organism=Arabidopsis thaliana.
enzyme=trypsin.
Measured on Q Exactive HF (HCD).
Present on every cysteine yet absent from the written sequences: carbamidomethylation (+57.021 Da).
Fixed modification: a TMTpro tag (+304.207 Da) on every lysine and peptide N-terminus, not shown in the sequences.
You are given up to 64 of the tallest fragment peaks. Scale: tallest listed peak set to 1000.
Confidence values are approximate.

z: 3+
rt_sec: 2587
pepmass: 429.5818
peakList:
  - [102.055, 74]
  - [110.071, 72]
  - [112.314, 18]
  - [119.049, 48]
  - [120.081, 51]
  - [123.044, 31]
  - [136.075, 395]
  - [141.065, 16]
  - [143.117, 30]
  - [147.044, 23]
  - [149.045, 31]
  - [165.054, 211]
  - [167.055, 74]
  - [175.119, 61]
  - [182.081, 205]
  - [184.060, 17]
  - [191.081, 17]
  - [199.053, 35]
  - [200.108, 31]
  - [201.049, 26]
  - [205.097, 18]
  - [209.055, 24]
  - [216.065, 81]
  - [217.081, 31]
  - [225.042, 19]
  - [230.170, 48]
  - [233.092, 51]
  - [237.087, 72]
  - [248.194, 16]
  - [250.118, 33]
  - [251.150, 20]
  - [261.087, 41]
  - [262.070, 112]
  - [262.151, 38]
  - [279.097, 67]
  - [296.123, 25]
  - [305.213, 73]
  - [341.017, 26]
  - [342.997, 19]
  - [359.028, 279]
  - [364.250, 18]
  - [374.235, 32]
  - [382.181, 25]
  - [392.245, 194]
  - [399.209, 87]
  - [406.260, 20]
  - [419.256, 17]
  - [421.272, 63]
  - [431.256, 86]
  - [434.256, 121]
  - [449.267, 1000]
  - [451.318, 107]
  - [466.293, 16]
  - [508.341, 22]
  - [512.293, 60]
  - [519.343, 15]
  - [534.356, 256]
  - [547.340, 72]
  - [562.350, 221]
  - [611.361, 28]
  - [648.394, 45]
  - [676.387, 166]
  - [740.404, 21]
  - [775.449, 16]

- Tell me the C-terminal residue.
  Arginine [R].

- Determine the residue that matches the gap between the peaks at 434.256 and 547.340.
  The gap comes to 113.084. The residue that fits is leucine or isoleucine (L/I), residue mass 113.084.

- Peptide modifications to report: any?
  Nope.

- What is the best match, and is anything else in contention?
  ELEVIHSR
Confidence: good

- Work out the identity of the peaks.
  - imm(E), 102.06
- imm(H), 110.07
- y1, 175.12
- y3(2+), 200.11
- y2, 262.15
- intact tag, 305.21
- y3-NH3, 382.18
- y3, 399.21
- a1, 406.26
- b1, 434.26
- y4, 512.29
- a2, 519.34
- b2, 547.34
- y5, 611.36
- b3, 676.39
- y6, 740.40
- b4, 775.45

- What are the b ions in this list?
  b1, b2, b3 and b4.

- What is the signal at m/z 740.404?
  The peak at m/z 740.404 is y6: the last 6 residues (EVIHSR), charge 1+.